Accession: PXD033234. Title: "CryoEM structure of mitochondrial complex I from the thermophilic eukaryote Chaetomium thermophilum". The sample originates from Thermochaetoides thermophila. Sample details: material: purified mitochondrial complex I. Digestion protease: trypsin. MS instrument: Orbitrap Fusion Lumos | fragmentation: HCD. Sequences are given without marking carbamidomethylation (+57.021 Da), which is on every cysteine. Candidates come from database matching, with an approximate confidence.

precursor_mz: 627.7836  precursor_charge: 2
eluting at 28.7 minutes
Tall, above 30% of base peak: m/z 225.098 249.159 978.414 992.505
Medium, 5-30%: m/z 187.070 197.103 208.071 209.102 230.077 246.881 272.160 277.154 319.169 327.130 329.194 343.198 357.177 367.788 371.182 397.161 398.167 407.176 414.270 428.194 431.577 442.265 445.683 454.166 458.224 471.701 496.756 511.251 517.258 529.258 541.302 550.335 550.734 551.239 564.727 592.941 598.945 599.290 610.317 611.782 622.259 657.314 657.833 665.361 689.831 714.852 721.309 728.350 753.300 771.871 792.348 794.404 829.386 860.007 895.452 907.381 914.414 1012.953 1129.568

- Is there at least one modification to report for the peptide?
  Modified: yes (oxidation on M7).

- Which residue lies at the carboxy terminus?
  Arginine, symbol R.

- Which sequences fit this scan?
  YIADAGM[Oxidation]GMPGR
ID confidence: highly likely
Lower-ranked matches: YIADAGMGM[Oxidation]PGR (less likely)

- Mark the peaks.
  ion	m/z
a_2	249.159
b_2	277.154
y_3	329.194
y_9-NH3(2+)	445.683
y_5	517.258
y_7-CH4SO	657.314
y_7	721.309
y_8-CH4SO	728.350
y_8	792.348
y_9	907.381
y_10-CH4SO	914.414
y_10	978.414
Probable co-eluting peptide: SHDNPAMHPTEDVYIR (3+, m/z 627.96): b_2 225.098, b_4 454.166, y_4 550.335, b_6 622.259, y_5 665.361, b_7 753.300, y_6 794.404, y_7 895.452, y_8 992.505, y_9 1129.568